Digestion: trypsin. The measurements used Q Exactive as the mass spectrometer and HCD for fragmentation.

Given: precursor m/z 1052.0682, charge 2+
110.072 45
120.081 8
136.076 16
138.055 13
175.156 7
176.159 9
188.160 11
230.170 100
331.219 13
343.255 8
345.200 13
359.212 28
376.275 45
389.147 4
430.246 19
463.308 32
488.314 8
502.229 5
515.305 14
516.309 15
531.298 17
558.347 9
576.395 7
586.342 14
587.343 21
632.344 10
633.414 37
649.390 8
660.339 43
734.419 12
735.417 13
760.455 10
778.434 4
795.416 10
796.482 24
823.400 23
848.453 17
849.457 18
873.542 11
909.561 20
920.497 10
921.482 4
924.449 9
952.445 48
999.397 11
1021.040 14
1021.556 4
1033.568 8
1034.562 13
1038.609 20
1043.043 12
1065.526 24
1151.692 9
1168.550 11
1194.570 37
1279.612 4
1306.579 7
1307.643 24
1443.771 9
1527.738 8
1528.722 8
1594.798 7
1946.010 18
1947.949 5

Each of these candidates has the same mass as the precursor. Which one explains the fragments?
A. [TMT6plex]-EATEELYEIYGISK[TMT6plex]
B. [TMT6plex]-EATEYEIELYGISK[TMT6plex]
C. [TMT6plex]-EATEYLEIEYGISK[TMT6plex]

B, [TMT6plex]-EATEYEIELYGISK[TMT6plex]. Compare the matched b and y ions: 16 for A, 19 for B and 15 for C.

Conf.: confident
Identified fragments: 136.076 imm(Y); 230.170 whole tag; 331.219 a1; 359.212 b1; 376.275 y1; 430.246 b2; 463.308 y2; 531.298 b3; 576.395 y3; 632.344 y9-NH3(2+); 633.414 y4; 660.339 b4; 796.482 y5; 823.400 b5; 909.561 y6; 924.449 a6; 952.445 b6; 1021.556 y7-NH3; 1038.609 y7; 1043.043 p-H2O(2+); 1065.526 b7; 1151.692 y8; 1194.570 b8; 1307.643 b9; 1443.771 y10; 1527.738 b11